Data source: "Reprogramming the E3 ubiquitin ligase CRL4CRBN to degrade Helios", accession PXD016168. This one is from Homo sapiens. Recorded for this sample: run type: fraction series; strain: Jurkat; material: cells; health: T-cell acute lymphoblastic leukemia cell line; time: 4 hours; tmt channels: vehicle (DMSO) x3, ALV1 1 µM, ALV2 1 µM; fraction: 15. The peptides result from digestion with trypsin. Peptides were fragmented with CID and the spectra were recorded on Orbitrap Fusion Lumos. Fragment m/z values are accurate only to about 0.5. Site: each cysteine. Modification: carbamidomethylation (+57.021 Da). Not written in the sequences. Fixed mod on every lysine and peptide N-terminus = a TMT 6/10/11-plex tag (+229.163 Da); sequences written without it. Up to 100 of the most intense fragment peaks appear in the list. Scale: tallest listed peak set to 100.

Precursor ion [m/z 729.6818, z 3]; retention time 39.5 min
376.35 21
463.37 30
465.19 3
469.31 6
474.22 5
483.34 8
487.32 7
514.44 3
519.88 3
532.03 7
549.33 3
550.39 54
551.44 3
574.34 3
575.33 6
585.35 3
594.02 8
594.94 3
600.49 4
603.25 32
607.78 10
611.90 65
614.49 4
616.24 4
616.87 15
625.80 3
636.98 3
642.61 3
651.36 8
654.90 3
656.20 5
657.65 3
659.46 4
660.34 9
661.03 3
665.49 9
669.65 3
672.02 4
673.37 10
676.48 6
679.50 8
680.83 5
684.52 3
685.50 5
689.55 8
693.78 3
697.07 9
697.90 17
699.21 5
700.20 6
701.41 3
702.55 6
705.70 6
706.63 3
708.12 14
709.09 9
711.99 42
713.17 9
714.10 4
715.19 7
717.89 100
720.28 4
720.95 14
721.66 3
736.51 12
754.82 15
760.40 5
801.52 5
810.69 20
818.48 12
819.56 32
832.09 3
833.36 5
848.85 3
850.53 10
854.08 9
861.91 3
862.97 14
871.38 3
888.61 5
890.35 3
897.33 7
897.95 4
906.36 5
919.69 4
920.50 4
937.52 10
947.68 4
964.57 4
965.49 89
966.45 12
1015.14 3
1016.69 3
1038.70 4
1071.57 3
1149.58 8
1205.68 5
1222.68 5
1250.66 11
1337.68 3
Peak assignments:
ion	m/z
b6+	965.49
y10++	611.90
y3+	550.39
b13++	819.56
y2+	463.37
y1+	376.35
b13-H2O++	810.69
b12++	754.82
b9-H2O++	616.87
b14++	862.97
b6+ isotope	966.45
y5+	736.51
b5+	818.48
b9+	1250.66
y6+	850.53
y7+	937.52
b10-H2O++	660.34
b14-H2O++	854.08
b6++	483.34
y4+	679.50
b8+	1149.58
b4+	689.55
b2+	487.32
b8++	575.33
y11++	685.50
y10+	1222.68
y7-NH3+	920.50
b10+	1337.68
y3+ isotope	551.44
b3+	574.34
y8++	519.88
ID: WASDEM[Oxidation]PSTSNGESSK
ID confidence: 99%
PTMs: oxidation on M6
Mass error: +1.5 ppm
Explained intensity: 50%
Cleavages seen: 13 of 15
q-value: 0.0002
Organism: Homo sapiens
Precursor neutral mass: 2186.024 Da